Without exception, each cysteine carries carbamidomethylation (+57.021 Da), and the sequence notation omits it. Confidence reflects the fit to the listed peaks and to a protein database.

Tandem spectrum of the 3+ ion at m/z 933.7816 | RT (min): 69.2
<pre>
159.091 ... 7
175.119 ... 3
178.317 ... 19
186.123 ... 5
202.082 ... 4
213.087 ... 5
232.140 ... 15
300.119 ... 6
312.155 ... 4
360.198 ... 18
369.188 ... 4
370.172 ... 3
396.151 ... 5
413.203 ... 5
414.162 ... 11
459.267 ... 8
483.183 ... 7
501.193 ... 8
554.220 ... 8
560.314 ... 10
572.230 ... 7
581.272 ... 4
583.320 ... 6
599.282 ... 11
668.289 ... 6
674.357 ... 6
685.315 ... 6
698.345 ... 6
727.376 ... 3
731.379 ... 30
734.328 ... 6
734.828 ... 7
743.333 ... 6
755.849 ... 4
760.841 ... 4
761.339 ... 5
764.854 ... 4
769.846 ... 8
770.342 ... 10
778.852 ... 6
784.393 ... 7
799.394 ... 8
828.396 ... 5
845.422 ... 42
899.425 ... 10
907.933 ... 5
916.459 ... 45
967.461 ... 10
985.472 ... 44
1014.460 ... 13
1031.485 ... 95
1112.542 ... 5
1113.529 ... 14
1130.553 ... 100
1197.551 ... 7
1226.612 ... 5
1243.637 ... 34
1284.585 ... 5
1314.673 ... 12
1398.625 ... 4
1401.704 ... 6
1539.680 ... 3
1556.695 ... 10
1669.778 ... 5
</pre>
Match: SNGKPVDTWPDSNSAIVDANGNTVQGR
Assignment confidence: 99%
Also possible: -
Modifications: none
Elemental formula: C116H183N37O44
Peaks accounted for: 159.091 [imm W]; 175.119 [y1+]; 186.123 [internal GK]; 202.082 [b2+]; 213.087 [internal PD]; 232.140 [y2+]; 300.119 [internal PDS]; 312.155 [internal PVD]; 360.198 [y3+]; 369.188 [b4-H2O+]; 370.172 [b4-NH3+]; 413.203 [internal PVDT]; 414.162 [internal PDSN]; 459.267 [y4+]; 501.193 [internal PDSNS]; 560.314 [y5+]; 572.230 [internal PDSNSA]; 583.320 [b6+]; 599.282 [b11++]; 674.357 [y6+]; 698.345 [b7+]; 731.379 [y7+]; 734.328 [b14-H2O++]; 734.828 [b14-H2O++ 13C]; 743.333 [b14++]; 769.846 [b15-H2O++]; 770.342 [b15-NH3++]; 778.852 [b15++]; 799.394 [b8+]; 828.396 [y8-NH3+]; 845.422 [y8+]; 899.425 [y9-NH3+]; 907.933 [y18++]; 916.459 [y9+]; 967.461 [b9-H2O+]; 985.472 [b9+]; 1014.460 [y10-NH3+]; 1031.485 [y10+]; 1112.542 [y11-H2O+]; 1113.529 [y11-NH3+]; 1130.553 [y11+]; 1197.551 [b11+]; 1226.612 [y12-NH3+]; 1243.637 [y12+]; 1284.585 [b12+]; 1314.673 [y13+]; 1398.625 [b13+]; 1401.704 [y14+]; 1539.680 [b15-NH3+]; 1556.695 [b15+]; 1669.778 [b16+]

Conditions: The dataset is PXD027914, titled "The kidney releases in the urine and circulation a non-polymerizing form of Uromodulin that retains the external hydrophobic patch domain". The sample: organism: Homo sapiens; method: Orbitrap Fusion Lumos, trypsin digest, EThcD. The digesting enzyme was trypsin. Acquired with HCD fragmentation.